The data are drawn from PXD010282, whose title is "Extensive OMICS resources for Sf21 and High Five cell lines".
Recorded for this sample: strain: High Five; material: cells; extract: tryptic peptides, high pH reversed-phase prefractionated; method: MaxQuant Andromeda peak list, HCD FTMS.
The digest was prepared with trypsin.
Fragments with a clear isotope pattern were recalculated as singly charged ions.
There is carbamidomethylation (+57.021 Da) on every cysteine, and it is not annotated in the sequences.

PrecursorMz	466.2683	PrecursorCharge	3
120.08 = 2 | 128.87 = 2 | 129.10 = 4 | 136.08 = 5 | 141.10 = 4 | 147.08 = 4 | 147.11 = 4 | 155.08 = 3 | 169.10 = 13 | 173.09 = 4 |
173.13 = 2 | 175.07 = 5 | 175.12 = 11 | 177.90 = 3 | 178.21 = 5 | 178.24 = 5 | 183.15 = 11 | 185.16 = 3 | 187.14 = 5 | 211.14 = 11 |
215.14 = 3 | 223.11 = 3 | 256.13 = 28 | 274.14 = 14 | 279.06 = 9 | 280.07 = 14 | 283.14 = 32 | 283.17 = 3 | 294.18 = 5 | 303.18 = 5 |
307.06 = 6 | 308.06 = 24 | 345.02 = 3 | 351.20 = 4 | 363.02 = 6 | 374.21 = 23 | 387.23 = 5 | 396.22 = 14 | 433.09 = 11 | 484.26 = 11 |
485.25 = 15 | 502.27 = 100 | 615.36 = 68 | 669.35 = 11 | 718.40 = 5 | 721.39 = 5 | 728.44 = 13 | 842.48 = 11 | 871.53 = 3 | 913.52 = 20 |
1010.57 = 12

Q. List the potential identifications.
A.
#1 SSVLPANLLQAQR [99%]

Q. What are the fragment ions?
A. 141.10 (int PA-CO), 147.08 (a2), 169.10 (int PA), 175.07 (b2), 175.12 (y1), 183.15 (int LP-CO), 211.14 (int LP), 256.13 (b3-H2O), 274.14 (b3), 283.14 (int PAN), 303.18 (y2), 374.21 (y3), 387.23 (b4), 396.22 (int LPAN), 484.26 (y4-H2O), 485.25 (y4-NH3), 502.27 (y4), 615.36 (y5), 669.35 (b7), 728.44 (y6), 842.48 (y7), 913.52 (y8), 1010.57 (y9)